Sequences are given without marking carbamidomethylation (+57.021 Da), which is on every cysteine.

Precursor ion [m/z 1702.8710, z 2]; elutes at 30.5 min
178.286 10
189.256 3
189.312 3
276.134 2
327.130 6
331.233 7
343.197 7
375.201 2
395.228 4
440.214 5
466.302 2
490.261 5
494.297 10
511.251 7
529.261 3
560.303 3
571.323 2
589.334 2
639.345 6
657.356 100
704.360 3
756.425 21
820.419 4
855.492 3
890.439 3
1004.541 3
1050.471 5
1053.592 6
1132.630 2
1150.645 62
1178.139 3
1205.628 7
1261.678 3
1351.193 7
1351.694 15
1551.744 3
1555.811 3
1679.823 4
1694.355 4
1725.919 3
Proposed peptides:
  TIQFVDWCPTGFKVGINYQPPTVVPGGDLAK [near certain, 99%]
Modified residues: only the fixed ones
Chemical formula: C158H238N38O44S
Calculated mass: 3403.7275 Da
Mass error: -0.0 ppm
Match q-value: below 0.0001
Fragment matches:
178.286 10 unknown
189.256 3 unknown
189.312 3 unknown
276.134 2 QF internal
327.130 6 PGGD internal
331.233 7 y3
343.197 7 b3
375.201 2 QFV internal
395.228 4 PPTV internal
440.214 5 PGGDL internal
466.302 2 unknown
490.261 5 b4
494.297 10 PPTVV internal
511.251 7 PGGDLA internal
529.261 3 unknown
560.303 3 y6
571.323 2 b5-H2O
589.334 2 b5
639.345 6 y7-H2O
657.356 100 y7
704.360 3 b6
756.425 21 y8
820.419 4 unknown
855.492 3 y9
890.439 3 b7
1004.541 3 unknown
1050.471 5 b8
1053.592 6 y11
1132.630 2 y12-H2O
1150.645 62 y12
1178.139 3 y23++
1205.628 7 unknown
1261.678 3 y13-NH3
1351.193 7 y25++
1351.694 15 y25++ isotope
1551.744 3 unknown
1555.811 3 y15
1679.823 4 b14
1694.355 4 prec-NH3++
1725.919 3 y17

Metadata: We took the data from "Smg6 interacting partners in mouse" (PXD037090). Sample source (organism): Mus musculus. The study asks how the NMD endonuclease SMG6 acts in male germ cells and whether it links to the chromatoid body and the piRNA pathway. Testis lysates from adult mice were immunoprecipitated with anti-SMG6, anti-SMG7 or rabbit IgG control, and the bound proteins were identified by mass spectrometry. The sample: material: chromatoid body from testis; genotype: control (Smg6 floxed, Ngn3-Cre negative); extract: DDX4 immunoprecipitation (chromatoid body isolation). Digestion: trypsin. Mass spectrometer: LTQ Orbitrap Elite. Fragmentation method: HCD.